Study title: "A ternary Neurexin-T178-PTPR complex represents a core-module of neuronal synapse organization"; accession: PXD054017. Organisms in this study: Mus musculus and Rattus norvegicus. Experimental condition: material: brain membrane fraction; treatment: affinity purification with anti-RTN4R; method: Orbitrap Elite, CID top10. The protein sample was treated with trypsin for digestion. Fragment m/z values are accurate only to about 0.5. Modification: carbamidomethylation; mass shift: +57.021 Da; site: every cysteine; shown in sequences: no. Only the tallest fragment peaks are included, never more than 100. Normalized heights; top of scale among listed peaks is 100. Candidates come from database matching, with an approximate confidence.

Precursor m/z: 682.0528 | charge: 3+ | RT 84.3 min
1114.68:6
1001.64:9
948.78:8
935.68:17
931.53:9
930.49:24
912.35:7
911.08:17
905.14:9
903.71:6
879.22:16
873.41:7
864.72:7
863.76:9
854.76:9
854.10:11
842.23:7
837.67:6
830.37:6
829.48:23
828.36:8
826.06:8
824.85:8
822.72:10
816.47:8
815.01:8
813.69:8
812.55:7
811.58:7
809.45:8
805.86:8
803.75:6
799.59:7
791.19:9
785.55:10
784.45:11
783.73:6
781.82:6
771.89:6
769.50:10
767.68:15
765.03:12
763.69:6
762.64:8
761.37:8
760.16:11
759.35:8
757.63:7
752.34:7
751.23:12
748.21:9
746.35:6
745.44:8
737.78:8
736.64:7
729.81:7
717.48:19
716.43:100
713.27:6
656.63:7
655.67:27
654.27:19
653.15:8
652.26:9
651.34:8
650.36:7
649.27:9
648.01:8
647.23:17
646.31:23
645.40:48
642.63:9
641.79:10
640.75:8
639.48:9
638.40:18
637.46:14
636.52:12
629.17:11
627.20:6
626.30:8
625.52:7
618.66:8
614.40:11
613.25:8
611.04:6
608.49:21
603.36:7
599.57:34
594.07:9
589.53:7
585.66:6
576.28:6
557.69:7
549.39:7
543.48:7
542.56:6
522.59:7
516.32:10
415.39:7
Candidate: ANINIEKAFLTLAEDILR, 0.99
Mods: none; Mass error: +0.1 ppm; Intensity explained: 37%; Measured neutral mass: 2043.137 Da; Residues the ladder does not order: A1-N4, E6-F9
Fragment assignments:
516.32,y4
599.57,b11-H2O²⁺
608.49,b11²⁺
645.40,y5
646.31,y5 13C
716.43,y6
717.48,y6 13C
760.16,y13²⁺
765.03,b14²⁺
816.47,y14²⁺
822.72,b15²⁺
829.48,y7
830.37,y7 13C
879.22,b16²⁺
930.49,y8
931.53,y8 13C
935.68,b17²⁺
1001.64,b9
1114.68,b10